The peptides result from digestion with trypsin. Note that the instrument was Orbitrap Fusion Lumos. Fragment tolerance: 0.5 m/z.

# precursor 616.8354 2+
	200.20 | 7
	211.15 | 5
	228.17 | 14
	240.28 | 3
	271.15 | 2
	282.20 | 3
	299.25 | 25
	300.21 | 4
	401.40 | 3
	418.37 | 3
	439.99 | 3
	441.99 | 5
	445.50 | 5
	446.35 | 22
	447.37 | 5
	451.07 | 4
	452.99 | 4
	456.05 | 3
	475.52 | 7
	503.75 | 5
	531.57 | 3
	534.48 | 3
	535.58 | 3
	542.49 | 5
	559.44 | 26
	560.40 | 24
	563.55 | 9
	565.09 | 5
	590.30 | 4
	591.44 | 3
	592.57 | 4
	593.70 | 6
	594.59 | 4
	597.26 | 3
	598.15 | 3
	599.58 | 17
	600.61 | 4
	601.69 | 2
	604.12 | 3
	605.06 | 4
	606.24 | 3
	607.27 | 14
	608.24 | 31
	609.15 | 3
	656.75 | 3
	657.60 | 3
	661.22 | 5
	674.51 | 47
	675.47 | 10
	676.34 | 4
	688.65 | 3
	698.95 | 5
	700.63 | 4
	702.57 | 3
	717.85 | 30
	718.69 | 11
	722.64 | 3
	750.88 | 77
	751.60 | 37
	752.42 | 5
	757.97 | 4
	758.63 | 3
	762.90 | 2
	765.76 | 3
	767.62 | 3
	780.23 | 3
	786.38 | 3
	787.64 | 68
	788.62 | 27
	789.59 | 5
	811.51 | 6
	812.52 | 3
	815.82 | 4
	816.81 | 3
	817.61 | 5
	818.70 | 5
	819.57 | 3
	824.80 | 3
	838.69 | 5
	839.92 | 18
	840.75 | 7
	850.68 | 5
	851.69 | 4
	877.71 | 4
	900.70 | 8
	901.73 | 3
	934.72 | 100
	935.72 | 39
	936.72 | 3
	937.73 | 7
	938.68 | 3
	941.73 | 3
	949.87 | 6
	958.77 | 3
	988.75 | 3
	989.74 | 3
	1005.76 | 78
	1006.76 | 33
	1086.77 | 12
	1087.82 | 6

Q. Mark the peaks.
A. {"934.72": "y8", "1005.76": "y9", "787.64": "y7", "674.51": "y6", "935.72": "y8 isotope", "1006.76": "y9 isotope", "608.24": "parent-H2O 2+", "559.44": "y5 or b5", "299.25": "b3", "446.35": "b4", "228.17": "b2", "1086.77": "b10", "675.47": "y6 isotope", "200.20": "a2", "1087.82": "b10 isotope", "445.50": "y4", "447.37": "b4 isotope", "958.77": "b9", "282.20": "b3-NH3", "418.37": "a4"}

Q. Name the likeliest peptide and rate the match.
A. NLAFIDNGLQK (prob. 98%)

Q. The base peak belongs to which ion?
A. The ion y8 accounts for m/z 934.72: the last 8 residues (FIDNGLQK), charge 1+.

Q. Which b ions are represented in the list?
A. b2, b3, b4, b9 and b10.

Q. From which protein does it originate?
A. Rhodanese domain-containing protein (SELMODRAFT_103249, D8RW80), residues 140 to 150; number of other genes with the same peptide: 1.

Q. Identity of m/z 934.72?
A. m/z 934.72 corresponds to y8, i.e. the last 8 residues (FIDNGLQK), charge 1+.